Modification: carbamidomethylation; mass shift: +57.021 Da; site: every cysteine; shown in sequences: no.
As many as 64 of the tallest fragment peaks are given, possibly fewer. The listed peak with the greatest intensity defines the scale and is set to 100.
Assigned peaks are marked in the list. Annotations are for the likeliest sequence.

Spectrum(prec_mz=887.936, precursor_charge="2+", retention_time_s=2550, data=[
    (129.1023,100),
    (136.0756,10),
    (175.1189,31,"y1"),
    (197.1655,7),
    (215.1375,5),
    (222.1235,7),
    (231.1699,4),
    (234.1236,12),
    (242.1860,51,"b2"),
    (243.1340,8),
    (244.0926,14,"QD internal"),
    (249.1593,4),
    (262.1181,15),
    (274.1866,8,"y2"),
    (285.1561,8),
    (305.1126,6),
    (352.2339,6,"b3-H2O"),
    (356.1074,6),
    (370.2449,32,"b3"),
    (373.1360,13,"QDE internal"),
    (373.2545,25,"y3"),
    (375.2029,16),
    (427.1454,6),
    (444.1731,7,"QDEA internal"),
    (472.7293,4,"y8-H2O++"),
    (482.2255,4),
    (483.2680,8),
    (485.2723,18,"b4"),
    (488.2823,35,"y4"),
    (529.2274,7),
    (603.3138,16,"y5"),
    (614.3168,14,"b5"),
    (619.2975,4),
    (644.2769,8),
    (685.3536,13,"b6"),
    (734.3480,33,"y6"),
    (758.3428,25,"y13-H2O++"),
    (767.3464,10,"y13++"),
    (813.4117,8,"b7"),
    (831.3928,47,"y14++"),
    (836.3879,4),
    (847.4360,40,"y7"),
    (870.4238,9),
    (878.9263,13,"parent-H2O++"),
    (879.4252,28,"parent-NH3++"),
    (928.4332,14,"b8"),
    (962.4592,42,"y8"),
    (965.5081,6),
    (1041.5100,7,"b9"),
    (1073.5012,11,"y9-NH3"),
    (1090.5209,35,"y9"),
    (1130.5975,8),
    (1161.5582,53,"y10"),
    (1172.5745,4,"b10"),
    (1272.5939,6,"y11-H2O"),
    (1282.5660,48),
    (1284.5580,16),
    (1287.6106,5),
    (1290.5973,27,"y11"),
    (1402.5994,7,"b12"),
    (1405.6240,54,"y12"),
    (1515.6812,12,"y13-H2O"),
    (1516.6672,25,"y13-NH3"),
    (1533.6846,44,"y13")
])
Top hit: LKQDEAQDLMDDVVR (prob. 0.99)
Formula: C73H123N21O28S
Calculated mass: 1773.8567 Da
Source protein: Uncharacterized protein (PSYICH_LOCUS1702, A0A9P0CBI3)
Peptide ends: one end was not made by the enzyme
Order taken from the database: none

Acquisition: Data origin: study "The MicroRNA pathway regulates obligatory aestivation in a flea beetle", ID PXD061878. The sample analysed here came from Psylliodes chrysocephalus. The sample: material: whole body, adult females (pool of 4). For digestion, trypsin was used. Fragmentation: HCD; instrument: Q Exactive.